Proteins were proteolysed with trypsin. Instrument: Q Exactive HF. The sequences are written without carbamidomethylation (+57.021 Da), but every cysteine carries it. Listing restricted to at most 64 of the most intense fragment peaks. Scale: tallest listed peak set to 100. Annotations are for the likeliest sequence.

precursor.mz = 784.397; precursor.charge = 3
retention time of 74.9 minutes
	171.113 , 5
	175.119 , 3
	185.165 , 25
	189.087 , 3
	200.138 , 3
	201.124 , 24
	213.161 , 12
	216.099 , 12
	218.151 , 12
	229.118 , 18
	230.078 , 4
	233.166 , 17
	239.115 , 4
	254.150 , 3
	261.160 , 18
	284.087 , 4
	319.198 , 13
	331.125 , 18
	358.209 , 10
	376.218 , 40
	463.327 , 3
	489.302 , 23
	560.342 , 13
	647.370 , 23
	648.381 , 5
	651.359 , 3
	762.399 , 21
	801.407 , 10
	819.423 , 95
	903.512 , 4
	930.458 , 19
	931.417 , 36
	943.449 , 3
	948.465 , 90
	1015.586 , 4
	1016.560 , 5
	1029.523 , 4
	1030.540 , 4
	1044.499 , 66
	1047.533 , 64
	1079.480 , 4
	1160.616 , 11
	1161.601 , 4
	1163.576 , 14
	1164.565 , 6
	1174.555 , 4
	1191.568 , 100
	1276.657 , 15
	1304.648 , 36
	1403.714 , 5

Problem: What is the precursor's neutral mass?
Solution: 2350.169 Da, which is the difference m/z − 1.00728 multiplied by 3.

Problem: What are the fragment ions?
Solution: 218.151 is y2; 319.198 is y3; 376.218 is y4; 489.302 is y5; 560.342 is y6; 647.370 is y7; 762.399 is y8; 819.423 is y9; 948.465 is y10; 1047.533 is y11; 1160.616 is y12; 216.099 is b2; 331.125 is b3; 931.417 is b8; 1044.499 is b9; 1191.568 is b10; 1304.648 is b11; 1403.714 is b12; 200.138 is y2-H2O; 201.124 is y2-NH3; 358.209 is y4-H2O; 801.407 is y9-H2O; 930.458 is y10-H2O; 1029.523 is y11-H2O; 1163.576 is a10; 1276.657 is a11; 171.113 is int(LG); 185.165 is int(IV-CO); 213.161 is int(IV); 229.118 is int(VE); 230.078 is int(ND); 233.166 is int(LF-CO); 261.160 is int(LF)

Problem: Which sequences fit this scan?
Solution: TNDVERSELFIVEGDSALGTAK (98%)

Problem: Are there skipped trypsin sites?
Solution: The peptide has 1, after R6.

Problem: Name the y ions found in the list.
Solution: y2, y3, y4, y5, y6, y7, y8, y9, y10, y11 and y12.